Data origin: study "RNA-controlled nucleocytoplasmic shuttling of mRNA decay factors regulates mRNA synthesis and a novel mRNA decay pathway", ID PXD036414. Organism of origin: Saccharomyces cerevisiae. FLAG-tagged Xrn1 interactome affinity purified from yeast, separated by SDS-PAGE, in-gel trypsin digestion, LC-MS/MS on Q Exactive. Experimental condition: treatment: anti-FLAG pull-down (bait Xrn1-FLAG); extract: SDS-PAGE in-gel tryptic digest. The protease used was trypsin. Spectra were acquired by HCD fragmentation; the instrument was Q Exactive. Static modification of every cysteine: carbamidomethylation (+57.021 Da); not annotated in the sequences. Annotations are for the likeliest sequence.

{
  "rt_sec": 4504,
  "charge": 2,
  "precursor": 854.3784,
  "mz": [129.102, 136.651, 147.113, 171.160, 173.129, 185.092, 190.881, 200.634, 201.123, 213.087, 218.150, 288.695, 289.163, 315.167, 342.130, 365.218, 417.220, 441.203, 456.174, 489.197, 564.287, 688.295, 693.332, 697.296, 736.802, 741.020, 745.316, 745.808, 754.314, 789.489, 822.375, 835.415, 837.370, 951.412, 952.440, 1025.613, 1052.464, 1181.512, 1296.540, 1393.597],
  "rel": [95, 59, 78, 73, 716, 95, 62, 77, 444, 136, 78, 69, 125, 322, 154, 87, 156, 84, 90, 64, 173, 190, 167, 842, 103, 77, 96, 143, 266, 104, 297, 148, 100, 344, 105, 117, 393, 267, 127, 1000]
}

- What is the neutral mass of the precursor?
  That works out to 1706.742 Da: (m/z − 1.00728) × 2.

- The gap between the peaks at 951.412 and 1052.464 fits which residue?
  The spacing comes out at 101.052. That corresponds to threonine (T), residue mass 101.048.

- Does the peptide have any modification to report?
  No, nothing to report.

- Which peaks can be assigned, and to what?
  1393.60: y11
697.30: y11++
173.13: a2
201.12: b2
1052.46: y8
951.41: y7
315.17: b3
822.38: y6
1181.51: y9
754.31: y12++
688.30: y11-H2O++
564.29: y4
693.33: y5
417.22: y3
342.13: internal PDE
745.81: y12-NH3++
213.09: internal PD
1296.54: y10
289.16: y2
745.32: y12-H2O++
185.09: internal PD-CO
456.17: internal NPDE

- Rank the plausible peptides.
  SINPDETEEEFQNR
Probability: 99%

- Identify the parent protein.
  5'-3' exoribonuclease 1 (XRN1, P22147), residues 461 to 474.

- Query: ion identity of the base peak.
  Ion y11 is the peak at m/z 1393.597: the last 11 residues (PDETEEEFQNR), charge 1+.

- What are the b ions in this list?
  b2 and b3.

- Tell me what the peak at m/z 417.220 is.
  It is y3 at m/z 417.220: the last 3 residues (QNR), charge 1+.